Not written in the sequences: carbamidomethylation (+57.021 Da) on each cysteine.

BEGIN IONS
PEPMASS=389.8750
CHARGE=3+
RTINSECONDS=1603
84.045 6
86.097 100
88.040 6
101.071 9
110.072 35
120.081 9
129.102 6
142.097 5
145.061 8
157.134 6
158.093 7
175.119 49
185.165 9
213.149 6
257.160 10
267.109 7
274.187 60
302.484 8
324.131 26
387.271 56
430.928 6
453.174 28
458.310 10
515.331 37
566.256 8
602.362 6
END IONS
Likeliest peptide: DAHEISGALVR (confident)
Chemical formula: C49H82N16O17
Monoisotopic mass: 1166.6044 Da
Share of listed intensity explained: 88%
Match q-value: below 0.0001
Precursor neutral mass: 1166.603 Da
Annotation: 84.045: imm(E-H2O) | 86.097: imm(L/I) | 88.040: a1 | 110.072: imm(H) | 145.061: SG internal | 158.093: y1-NH3 | 175.119: y1 | 257.160: y2-NH3 | 267.109: HE internal | 274.187: y2 | 324.131: b3 | 387.271: y3 | 453.174: b4 | 458.310: y4 | 515.331: y5 | 566.256: b5 | 602.362: y6

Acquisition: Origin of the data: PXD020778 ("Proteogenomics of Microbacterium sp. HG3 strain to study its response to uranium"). Sample: Microbacterium sp. Sample details: strain: HG3. Cleavage enzyme: trypsin. Source instrument: Q Exactive HF.